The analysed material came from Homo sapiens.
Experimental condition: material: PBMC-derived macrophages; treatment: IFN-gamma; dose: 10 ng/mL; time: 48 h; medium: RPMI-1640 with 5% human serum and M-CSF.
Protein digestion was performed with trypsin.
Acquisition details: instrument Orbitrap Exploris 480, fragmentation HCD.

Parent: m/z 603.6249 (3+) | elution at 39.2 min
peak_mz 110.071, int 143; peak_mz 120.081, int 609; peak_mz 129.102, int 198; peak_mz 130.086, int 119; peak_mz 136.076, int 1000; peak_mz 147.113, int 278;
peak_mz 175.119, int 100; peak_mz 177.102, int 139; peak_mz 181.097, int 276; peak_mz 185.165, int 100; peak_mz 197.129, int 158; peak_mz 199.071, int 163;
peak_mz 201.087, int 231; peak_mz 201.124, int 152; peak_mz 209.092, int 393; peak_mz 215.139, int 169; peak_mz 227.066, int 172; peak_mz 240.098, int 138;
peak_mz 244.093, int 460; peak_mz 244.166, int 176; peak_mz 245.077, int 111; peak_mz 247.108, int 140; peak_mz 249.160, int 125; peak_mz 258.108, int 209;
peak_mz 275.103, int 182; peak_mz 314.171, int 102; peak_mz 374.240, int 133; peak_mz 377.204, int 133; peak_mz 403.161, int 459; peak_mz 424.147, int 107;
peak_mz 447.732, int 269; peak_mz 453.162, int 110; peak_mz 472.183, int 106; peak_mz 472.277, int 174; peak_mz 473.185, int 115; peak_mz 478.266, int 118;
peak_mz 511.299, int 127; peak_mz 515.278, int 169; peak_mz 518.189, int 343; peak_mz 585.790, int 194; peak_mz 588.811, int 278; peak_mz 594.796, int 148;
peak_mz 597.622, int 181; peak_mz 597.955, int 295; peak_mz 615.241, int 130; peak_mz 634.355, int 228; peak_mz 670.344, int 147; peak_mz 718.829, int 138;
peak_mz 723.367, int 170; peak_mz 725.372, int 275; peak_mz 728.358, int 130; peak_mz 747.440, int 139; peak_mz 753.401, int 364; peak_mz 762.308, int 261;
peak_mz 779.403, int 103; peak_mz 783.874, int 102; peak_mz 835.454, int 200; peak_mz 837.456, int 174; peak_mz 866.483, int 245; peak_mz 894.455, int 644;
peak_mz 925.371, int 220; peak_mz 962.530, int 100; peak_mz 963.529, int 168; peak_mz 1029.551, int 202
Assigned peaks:
m/z 136.076: Y immonium
m/z 120.081: F immonium
m/z 209.092: b2-NH3
m/z 753.401: y6
m/z 597.955: precursor-NH3³⁺
m/z 147.113: y1
m/z 588.811: y9²⁺
m/z 762.308: b6-H2O
m/z 866.483: y7
m/z 925.371: b7-H2O
m/z 1029.551: y8
m/z 129.102: y1-H2O
m/z 597.622: precursor-H2O³⁺
m/z 227.066: internal ED-H2O
m/z 515.278: y8²⁺
m/z 670.344: y10²⁺
m/z 110.071: H immonium
m/z 377.204: y6²⁺
m/z 374.240: y3
m/z 615.241: b5-H2O
m/z 511.299: y4
m/z 130.086: y1-NH3
m/z 245.077: internal ED
m/z 453.162: b4-NH3
Best hit: QPEDYFYLNQHNLK
Match confidence: 99%
Modifications: none; Error: -0.0 ppm; Backbone bonds with an ion: 8 of 13; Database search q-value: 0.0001; Source protein: Unconventional myosin-IXb (MYO9B, Q13459); Order not shown by the fragments: Q1-D4, N9-Q10, N12-L13